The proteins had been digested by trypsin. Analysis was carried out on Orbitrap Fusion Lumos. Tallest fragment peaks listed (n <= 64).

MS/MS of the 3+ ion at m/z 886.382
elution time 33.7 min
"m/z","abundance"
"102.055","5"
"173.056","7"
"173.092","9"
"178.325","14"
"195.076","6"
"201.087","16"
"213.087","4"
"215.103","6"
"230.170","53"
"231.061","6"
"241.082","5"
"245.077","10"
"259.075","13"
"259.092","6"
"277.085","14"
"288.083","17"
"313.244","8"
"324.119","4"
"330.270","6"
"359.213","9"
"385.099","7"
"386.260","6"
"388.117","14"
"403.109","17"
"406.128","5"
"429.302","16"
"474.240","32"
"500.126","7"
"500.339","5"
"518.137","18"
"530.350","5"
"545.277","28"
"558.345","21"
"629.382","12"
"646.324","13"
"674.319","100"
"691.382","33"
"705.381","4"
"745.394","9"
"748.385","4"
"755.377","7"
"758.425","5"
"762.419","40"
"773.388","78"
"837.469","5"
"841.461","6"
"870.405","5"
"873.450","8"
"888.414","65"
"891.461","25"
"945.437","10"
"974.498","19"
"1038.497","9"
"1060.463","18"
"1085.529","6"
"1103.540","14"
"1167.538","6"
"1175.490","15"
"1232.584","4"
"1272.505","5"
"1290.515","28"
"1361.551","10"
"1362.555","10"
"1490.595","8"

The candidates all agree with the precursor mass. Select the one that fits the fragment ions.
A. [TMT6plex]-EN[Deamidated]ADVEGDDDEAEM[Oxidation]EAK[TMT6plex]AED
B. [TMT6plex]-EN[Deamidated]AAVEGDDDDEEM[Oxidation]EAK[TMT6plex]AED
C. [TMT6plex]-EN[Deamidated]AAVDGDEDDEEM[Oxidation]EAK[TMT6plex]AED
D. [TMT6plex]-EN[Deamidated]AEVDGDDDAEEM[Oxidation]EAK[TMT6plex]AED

Answer: D

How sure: 0.99
Peak annotations:
E immonium 102.055
DG internal 173.056
AE-CO internal 173.092
AE internal 201.087
VD internal 215.103
cleaved tag 230.170
DD internal 231.061
EE-H2O internal 241.082
y2-H2O 245.077
EM[Oxidation]-H2O internal 259.075
EE internal 259.092
EM[Oxidation] internal 277.085
DGD internal 288.083
b1 359.213
EEM[Oxidation]-H2O internal 388.117
DGDD internal 403.109
EEM[Oxidation] internal 406.128
AK[TMT6plex] internal 429.302
b2 474.240
AK[TMT6plex]A internal 500.339
b3 545.277
EAK[TMT6plex] internal 558.345
EAK[TMT6plex]A internal 629.382
a4 646.324
b4 674.319
y4 691.382
M[Oxidation]EAK[TMT6plex] internal 705.381
y5-NH3 745.394
b5-H2O 755.377
y5 762.419
b5 773.388
b6-H2O 870.405
y6-H2O 873.450
b6 888.414
y6 891.461
b7 945.437
y7-CH4SO 974.498
y7 1038.497
b8 1060.463
y8-CH4SO 1103.540
y8 1167.538
b9 1175.490
y9-CH4SO 1232.584
b10-H2O 1272.505
b10 1290.515
b11 1361.551
b11 M+1 1362.555
b12 1490.595